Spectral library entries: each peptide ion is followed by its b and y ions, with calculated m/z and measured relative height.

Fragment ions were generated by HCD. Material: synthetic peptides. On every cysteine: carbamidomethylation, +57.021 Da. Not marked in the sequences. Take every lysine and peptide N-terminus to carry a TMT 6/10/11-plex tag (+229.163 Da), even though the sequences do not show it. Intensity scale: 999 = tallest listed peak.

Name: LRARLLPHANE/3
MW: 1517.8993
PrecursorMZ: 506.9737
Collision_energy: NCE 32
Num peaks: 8
148.060 204 y1
262.103 278 y2
333.140 74 y3
476.835 166 b6²⁺
525.361 259 b7²⁺
593.890 999 b8²⁺
629.409 370 b9²⁺
686.430 148 b10²⁺

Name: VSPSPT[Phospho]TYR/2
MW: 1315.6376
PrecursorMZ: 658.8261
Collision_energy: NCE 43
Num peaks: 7
175.119 999 y1
329.239 859 b1
338.182 150 y2
416.271 759 b2
439.230 190 y3
513.323 50 b3
600.355 779 b4

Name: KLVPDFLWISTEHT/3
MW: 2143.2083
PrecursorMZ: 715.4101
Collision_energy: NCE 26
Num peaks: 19
257.124 320 y2
350.760 60 b2²⁺
386.167 30 y3
400.294 999 b3²⁺
487.215 50 y4
506.334 360 b5²⁺
574.247 110 y5
579.868 90 b6²⁺
636.410 280 b7²⁺
673.325 50 y11²⁺
687.331 50 y6
729.450 280 b8²⁺
785.992 180 b9²⁺
799.581 60 b3
829.508 120 b10²⁺
873.410 50 y7
944.553 230 b12²⁺
1133.563 60 y9
1345.642 160 y11

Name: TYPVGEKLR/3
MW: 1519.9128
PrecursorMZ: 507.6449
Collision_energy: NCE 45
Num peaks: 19
175.119 480 y1
288.203 70 y2
323.234 80 y3²⁺
331.218 569 b1
416.266 30 y5²⁺
465.800 30 y6²⁺
494.281 999 b2
514.327 280 y7²⁺
591.334 30 b3
595.858 90 y8²⁺
617.366 30 b7²⁺
645.461 40 y3
690.402 50 b4
747.424 70 b5
774.503 30 y4
831.525 130 y5
876.466 70 b6
930.593 80 y6
1027.646 260 y7

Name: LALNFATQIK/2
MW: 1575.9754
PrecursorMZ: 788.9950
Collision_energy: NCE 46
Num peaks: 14
343.254 999 b1
376.276 440 y1
414.291 779 b2
489.360 180 y2
527.375 300 b3
617.418 70 y3
641.418 500 b4
718.466 80 y4
788.487 140 b5
789.503 200 y5
859.524 70 b6
936.572 40 y6
960.572 30 b7
1088.630 20 b8

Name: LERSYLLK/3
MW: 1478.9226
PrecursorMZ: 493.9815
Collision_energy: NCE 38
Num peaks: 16
314.703 190 b3²⁺
343.254 80 b1
358.219 70 b4²⁺
376.276 949 y1
439.750 80 b5²⁺
472.297 559 b2
489.360 999 y2
496.292 160 b6²⁺
504.824 130 y6²⁺
552.834 70 b7²⁺
569.345 90 y7²⁺
602.444 270 y3
628.398 20 b3
765.507 80 y4
852.539 110 y5
1104.661 30 b7

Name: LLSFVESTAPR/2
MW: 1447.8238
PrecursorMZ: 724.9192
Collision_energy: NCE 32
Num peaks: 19
175.119 110 y1
272.172 190 y2
343.209 80 y3
343.254 859 b1
444.257 50 y4
456.338 490 b2
531.289 619 y5
543.370 250 b3
660.331 140 y6
690.439 290 b4
759.400 180 y7
789.507 360 b5
906.468 210 y8
918.550 559 b6
993.500 699 y9
1005.582 120 b7
1106.584 999 y10
1177.667 230 b9
1274.719 60 b10

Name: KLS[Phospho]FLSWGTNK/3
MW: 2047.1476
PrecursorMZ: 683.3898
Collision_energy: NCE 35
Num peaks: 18
294.218 190 b1²⁺
350.760 210 b2²⁺
376.276 360 y1
417.737 40 y5²⁺
434.259 40 b3²⁺
490.319 250 y2
507.793 20 b4²⁺
564.335 210 b5²⁺
587.428 80 b1
591.366 300 y3
607.851 30 b6²⁺
648.388 999 y4
700.512 30 b2
729.402 20 b8²⁺
834.467 320 y5
921.499 400 y6
1034.583 80 y7
1181.652 60 y8

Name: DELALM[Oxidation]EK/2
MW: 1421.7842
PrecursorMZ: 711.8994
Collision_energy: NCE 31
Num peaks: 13
345.197 599 b1
376.276 599 y1
474.240 799 b2
505.318 400 y2
587.324 599 b3
652.354 200 y3
658.361 999 b4
765.438 200 y4
771.445 799 b5
836.475 400 y5
949.559 200 y6
1047.523 200 b7
1078.602 200 y7

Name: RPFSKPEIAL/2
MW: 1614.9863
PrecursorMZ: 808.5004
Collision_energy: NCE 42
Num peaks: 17
132.102 40 y1
203.139 40 y2
316.223 20 y3
386.271 969 b1
483.324 20 b2
537.845 200 b5²⁺
542.318 60 y5
586.371 80 b6²⁺
630.393 70 b3
650.893 999 b7²⁺
707.435 170 b8²⁺
717.424 230 b4
742.953 90 b9²⁺
899.576 70 y6
986.608 50 y7
1230.729 150 y9
1300.778 50 b7

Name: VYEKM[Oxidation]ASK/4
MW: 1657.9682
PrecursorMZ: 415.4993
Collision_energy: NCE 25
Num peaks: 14
232.158 40 y2²⁺
267.676 20 y3²⁺
341.194 120 y4²⁺
376.276 380 y1
463.308 999 y2
489.805 629 b4²⁺
492.302 549 b2
519.823 350 y5²⁺
534.345 659 y3
563.323 80 b5²⁺
584.344 270 y6²⁺
598.841 30 b6²⁺
621.345 70 b3
681.380 220 y4

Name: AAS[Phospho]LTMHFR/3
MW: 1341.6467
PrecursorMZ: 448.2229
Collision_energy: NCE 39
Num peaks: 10
175.119 769 y1
230.127 549 y3²⁺
295.647 100 y4²⁺
301.207 460 b1
322.187 719 y2
346.171 50 y5²⁺
372.244 549 b2
459.246 999 y3
590.287 649 y4
691.334 270 y5

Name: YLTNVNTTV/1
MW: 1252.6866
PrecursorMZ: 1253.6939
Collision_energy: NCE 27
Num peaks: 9
393.234 230 b1
506.318 380 b2
607.365 340 b3
721.408 529 b4
820.477 999 b5
861.468 30 y8
934.520 529 b6
1035.567 410 b7
1136.615 330 b8

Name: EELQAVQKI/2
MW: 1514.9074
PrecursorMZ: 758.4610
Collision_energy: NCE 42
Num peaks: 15
359.213 569 b1
488.255 999 b2
489.360 320 y2
601.339 480 b3
617.418 360 y3
692.914 60 b8²⁺
716.487 180 y4
729.398 809 b4
787.524 230 y5
800.435 679 b5
899.504 340 b6
915.582 120 y6
1027.562 160 b7
1028.667 50 y7
1157.709 30 y8